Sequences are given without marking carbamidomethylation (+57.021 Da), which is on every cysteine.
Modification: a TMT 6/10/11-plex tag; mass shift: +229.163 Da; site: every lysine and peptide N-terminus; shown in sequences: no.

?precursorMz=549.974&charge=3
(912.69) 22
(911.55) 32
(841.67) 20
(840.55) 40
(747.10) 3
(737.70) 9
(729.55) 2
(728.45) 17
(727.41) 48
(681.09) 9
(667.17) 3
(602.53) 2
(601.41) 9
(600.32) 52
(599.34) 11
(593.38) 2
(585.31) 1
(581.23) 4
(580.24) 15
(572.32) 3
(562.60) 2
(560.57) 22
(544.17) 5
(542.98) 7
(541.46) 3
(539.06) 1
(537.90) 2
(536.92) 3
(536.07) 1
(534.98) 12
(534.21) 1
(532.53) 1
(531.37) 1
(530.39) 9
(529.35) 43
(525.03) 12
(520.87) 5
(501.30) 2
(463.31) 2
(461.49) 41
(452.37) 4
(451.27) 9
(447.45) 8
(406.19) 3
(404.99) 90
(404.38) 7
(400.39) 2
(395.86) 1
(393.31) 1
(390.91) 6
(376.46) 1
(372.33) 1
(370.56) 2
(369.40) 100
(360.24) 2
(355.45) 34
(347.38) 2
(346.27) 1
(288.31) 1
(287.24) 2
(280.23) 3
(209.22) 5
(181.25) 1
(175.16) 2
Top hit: GIEAHALFEYLR
Chance of being right: 0.99
Mods: only the fixed ones; Chemical formula: C74[13C]4H119N18[15N]O20; Explained intensity: 83%; Neutral mass: 1646.900 Da; Order taken from the database: G1-I2
Peaks accounted for:
- 175.16: y1
- 451.27: y3
- 580.24: y4
- 727.41: y5
- 840.55: y6
- 911.55: y7
- 525.03: y8^2
- 560.57: y9^2
- 400.39: b2
- 529.35: b3
- 600.32: b4
- 369.40: b5^2
- 404.99: b6^2
- 461.49: b7^2
- 534.98: b8^2
- 599.34: b9^2
- 681.09: b10^2
- 737.70: b11^2
- 447.45: y7-H2O^2
- 501.30: a3
- 530.39: b3 iso1
- 581.23: y4 iso1
- 601.41: b4 iso1
- 728.45: y5 iso1
- 841.67: y6 iso1
- 912.69: y7 iso1

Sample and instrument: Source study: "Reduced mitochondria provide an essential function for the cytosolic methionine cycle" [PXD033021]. Sampled organism(s): Paratrimastix pyriformis. Conditions of this sample: material: cells; tmt channels: differential centrifugation subcellular fractions (LOPIT). The protease here was trypsin. Acquisition: CID on Orbitrap Fusion. The fragment scans are low resolution (about ±0.5 m/z).